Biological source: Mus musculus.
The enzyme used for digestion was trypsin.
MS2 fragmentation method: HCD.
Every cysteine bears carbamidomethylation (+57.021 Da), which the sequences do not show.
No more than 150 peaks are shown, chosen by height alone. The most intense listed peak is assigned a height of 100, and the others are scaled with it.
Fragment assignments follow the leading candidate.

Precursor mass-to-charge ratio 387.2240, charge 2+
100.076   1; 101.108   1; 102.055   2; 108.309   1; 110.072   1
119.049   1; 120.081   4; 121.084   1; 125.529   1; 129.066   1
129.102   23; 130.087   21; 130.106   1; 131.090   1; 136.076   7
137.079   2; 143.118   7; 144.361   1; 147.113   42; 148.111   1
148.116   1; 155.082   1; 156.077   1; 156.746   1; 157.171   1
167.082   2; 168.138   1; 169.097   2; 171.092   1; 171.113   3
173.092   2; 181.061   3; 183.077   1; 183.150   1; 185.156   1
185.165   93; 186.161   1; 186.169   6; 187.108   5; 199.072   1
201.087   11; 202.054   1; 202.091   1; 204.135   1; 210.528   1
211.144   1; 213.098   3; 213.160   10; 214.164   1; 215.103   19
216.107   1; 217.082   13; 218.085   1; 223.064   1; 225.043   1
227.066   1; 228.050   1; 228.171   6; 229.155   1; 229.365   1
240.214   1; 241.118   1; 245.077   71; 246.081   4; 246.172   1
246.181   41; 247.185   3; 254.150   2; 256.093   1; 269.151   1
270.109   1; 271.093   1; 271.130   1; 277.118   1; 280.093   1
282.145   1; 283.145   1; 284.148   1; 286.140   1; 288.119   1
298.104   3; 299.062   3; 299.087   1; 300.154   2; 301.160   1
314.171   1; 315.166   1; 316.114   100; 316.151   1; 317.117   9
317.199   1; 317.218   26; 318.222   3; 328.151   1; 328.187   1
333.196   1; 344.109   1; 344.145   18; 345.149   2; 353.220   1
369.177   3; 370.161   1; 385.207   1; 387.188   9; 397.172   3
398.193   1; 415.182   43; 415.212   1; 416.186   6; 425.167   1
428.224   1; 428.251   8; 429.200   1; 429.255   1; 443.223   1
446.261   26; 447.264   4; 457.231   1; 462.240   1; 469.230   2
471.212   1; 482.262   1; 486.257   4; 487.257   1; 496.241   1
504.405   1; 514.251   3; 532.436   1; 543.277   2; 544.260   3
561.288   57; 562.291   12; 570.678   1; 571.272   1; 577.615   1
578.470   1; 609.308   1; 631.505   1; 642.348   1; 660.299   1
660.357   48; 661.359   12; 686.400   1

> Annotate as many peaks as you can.
147.113,y1
246.181,y2
317.218,y3
446.261,y4
561.288,y5
660.357,y6
213.160,b2
328.187,b3
457.231,b4
129.102,y1-H2O
130.087,y1-NH3
228.171,y2-H2O
229.155,y2-NH3
428.251,y4-H2O
543.277,y5-H2O
544.260,y5-NH3
642.348,y6-H2O
185.165,a2
143.118,internal-AV-CO
171.113,internal-AV
173.092,internal-EA-CO
183.077,internal-EA-H2O
187.108,internal-VD-CO
201.087,internal-EA
215.103,internal-VD
217.082,internal-DE-CO
227.066,internal-DE-H2O
245.077,internal-DE
282.145,internal-EAV-H2O
298.104,internal-DEA-H2O
300.154,internal-EAV
316.114,internal-DEA
344.145,internal-VDE
415.182,internal-VDEA
101.108,imm(K)
102.055,imm(E)
130.106,y1-H2O iso1
131.090,y1-NH3 iso1
148.116,y1 iso1
186.169,a2 iso1
202.091,internal-EA iso1
214.164,b2 iso1
216.107,internal-VD iso1
218.085,internal-DE-CO iso1
246.081,internal-DE iso1
247.185,y2 iso1
283.145,internal-EAV-H2O iso1
301.160,internal-EAV iso1
317.117,internal-DEA iso1
318.222,y3 iso1
345.149,internal-VDE iso1
416.186,internal-VDEA iso1
429.255,y4-H2O iso1
447.264,y4 iso1
562.291,y5 iso1
661.359,y6 iso1

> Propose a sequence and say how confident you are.
IVDEAVK
Match confidence: 0.99

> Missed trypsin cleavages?
No missed sites.

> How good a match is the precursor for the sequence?
The error is +0.5 ppm relative to the theoretical m/z of 387.2238.

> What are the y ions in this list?
y1, y2, y3, y4, y5 and y6.